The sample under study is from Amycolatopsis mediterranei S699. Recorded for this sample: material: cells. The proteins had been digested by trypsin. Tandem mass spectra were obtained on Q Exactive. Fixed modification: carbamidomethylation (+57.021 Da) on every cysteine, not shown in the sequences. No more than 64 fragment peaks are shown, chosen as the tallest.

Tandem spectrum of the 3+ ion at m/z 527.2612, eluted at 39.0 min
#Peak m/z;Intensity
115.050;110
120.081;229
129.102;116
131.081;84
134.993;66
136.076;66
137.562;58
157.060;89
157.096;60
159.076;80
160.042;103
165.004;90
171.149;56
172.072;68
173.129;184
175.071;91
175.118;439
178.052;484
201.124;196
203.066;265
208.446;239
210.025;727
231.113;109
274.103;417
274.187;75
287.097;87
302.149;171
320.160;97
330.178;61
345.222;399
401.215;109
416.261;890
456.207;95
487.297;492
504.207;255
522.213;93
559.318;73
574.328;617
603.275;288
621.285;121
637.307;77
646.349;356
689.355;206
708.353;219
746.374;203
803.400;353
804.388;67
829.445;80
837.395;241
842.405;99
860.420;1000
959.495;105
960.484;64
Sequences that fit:
  SDAFTVVGGGDSAAAVR (0.99)
Mods: none
Chemical formula: C66H106N20O25
Theoretical neutral mass: 1578.7638 Da
Mass error: -1.3 ppm
Explained intensity: 69%
Backbone bonds with an ion: 14 of 16
From protein: Phosphoglycerate kinase (pgk, A0A9R0NVD3)
Position in protein: 350-366
Species: Amycolatopsis mediterranei
Residues whose order the peaks leave open: S1-D2, F4-T5
Fragment ions:
y1 +R: 175.118
y2 +V: 274.187
y3 +A: 345.222
y4 +A: 416.261
y5 +A: 487.297
y6 +S: 574.328
y7 +D: 689.355
y8 +G: 746.374
y9 +G: 803.400
y10 +G: 860.420
y11 +V: 959.495
b2 +SD: 203.066
b3 +A: 274.103
b5 +FT: 522.213
b6 +V: 621.285
y10-H2O: 842.405
b5-H2O: 504.207
b6-H2O: 603.275
a2: 175.071
int GG: 115.050
int VG-CO: 129.102
int SA-CO: 131.081
int VG: 157.096
int SA: 159.076
int GGG: 172.072
int TV-CO: 173.129
int TV: 201.124
int GGGD: 287.097
int AFT-H2O: 302.149
int AFT: 320.160
Imm-F: 120.081